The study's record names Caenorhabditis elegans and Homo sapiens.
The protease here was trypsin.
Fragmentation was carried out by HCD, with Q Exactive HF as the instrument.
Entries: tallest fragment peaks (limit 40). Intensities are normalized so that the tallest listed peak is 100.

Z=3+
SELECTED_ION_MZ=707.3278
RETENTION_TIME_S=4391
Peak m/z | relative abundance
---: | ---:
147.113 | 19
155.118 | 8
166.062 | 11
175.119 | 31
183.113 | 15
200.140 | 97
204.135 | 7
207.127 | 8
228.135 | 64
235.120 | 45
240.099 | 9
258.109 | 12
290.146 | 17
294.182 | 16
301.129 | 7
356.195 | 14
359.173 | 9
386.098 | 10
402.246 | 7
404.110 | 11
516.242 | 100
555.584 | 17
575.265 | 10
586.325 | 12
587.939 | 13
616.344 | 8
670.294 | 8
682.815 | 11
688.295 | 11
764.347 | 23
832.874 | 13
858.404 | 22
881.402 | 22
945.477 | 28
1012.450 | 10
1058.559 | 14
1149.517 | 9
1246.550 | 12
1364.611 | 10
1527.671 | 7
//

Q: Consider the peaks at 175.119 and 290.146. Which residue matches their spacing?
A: Observed 115.027, residue mass 115.027, matched to aspartate (D).

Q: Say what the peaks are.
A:
- y1, 175.119
- y2, 290.146
- y4, 516.242
- y6, 688.295
- y8, 858.404
- y11^2, 575.265
- y14, 1364.611
- y14^2, 682.815
- y15, 1527.671
- y15^2, 764.347
- y16^2, 832.874
- y17^2, 881.402
- y17^3, 587.939
- b2, 228.135
- b3, 359.173
- a2, 200.140
- int(PH), 235.120
- int(HY), 301.129

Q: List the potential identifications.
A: {"NIMPHYSAGGPHGLGDPEDR": 0.99}